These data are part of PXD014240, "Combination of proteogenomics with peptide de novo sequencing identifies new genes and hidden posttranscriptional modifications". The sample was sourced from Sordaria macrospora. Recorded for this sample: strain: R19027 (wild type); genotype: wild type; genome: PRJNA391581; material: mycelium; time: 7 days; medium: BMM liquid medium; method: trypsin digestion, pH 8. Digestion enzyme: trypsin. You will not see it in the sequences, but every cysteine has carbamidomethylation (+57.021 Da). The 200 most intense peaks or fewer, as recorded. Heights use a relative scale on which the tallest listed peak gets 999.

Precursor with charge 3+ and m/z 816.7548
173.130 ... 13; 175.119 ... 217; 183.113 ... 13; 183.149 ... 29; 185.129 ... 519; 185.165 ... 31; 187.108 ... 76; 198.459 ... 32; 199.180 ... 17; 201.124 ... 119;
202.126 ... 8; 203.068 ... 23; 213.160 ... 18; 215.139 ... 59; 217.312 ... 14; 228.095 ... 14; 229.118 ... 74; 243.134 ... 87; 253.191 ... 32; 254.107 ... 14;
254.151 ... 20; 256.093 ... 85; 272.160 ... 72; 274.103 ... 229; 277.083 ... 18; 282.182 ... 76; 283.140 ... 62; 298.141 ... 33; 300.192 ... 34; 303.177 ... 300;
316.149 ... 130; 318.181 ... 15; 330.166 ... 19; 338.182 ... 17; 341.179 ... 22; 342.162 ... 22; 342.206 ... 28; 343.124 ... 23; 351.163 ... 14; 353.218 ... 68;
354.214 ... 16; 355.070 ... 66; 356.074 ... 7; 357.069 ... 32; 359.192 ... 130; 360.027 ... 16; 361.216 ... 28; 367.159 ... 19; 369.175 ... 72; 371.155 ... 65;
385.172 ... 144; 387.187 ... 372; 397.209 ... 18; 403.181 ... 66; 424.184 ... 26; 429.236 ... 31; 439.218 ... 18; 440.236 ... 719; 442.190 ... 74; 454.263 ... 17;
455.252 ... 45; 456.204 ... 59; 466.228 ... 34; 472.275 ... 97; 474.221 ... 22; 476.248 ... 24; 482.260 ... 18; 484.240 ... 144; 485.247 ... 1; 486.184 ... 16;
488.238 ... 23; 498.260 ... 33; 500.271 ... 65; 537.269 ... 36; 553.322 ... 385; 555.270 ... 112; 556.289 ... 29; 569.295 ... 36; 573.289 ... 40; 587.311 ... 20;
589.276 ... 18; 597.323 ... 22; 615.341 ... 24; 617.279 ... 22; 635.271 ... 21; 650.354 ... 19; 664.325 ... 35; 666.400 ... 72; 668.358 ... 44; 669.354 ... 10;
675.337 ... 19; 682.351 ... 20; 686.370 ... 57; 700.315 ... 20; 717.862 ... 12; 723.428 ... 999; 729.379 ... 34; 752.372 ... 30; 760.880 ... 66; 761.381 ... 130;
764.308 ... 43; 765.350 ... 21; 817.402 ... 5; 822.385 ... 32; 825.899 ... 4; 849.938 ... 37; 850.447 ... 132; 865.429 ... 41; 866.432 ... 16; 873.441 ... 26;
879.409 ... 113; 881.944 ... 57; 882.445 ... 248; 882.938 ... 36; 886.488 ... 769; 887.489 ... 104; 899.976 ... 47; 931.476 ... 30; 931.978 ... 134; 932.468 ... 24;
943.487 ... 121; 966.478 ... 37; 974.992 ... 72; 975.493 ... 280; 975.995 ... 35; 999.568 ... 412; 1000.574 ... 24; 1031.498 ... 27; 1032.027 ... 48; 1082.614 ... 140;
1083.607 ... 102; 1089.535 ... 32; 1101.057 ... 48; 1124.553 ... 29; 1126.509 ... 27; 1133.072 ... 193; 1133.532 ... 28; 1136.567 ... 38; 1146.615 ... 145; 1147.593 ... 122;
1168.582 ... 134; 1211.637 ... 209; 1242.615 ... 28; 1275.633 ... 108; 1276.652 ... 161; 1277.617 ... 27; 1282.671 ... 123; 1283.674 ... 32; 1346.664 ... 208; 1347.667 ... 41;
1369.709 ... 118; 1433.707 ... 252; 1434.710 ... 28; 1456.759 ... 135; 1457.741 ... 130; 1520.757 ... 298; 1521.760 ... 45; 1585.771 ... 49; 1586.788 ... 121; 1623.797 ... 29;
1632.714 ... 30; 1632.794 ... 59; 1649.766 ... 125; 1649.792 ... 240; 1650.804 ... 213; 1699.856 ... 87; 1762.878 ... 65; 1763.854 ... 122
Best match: IASDLSVIESSAEM(ox)LYGLIHQR
Conf.: secure
Modifications: oxidation on M14
Calculated monoisotopic mass: 2447.2366 Da
Error: +2.4 ppm
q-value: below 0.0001
Species: Sordaria macrospora
Order taken from the database: I1-A2, S11-E13
Annotated peaks:
  173.130 internal-LS-CO
  175.119 y1
  183.113 internal-LS-H2O
  185.129 b2
  185.165 internal-VI-CO
  187.108 internal-SV
  201.124 internal-LS
  202.126 internal-LS isotope
  203.068 internal-SD
  213.160 internal-VI
  215.139 internal-IE-CO
  229.118 internal-DL
  243.134 internal-IE
  254.151 b3-H2O
  256.093 internal-ASD-H2O
  272.160 b3
  274.103 internal-ASD
  277.083 internal-EM(ox)
  282.182 internal-LSV-H2O
  298.141 internal-SDL-H2O
  300.192 internal-LSV
  303.177 y2
  316.149 internal-SDL
  330.166 internal-IES
  359.192 a4
  369.175 b4-H2O
  387.187 b4
  403.181 internal-SDLS
  429.236 internal-SVIE
  440.236 y3
  472.275 a5
  482.260 b5-H2O
  500.271 b5
  553.322 y4
  569.295 b6-H2O
  666.400 y5
  668.358 b7-H2O
  686.370 b7
  723.428 y6
  752.372 y13-NH3^2+
  760.880 y13^2+
  849.938 y15-CH4SO^2+
  881.944 y15^2+
  886.488 y7
  887.489 y7 isotope
  931.476 y16^2+
  966.478 y17-NH3^2+
  974.992 y17^2+
  999.568 y8
  1000.574 y8 isotope
  1082.614 y9-CH4SO
  1146.615 y9
  1433.707 y12
  1434.710 y12 isotope
  1456.759 y13-CH4SO
  1520.757 y13
  1521.760 y13 isotope
  1649.792 y14
  1650.804 y14 isotope
  1762.878 y15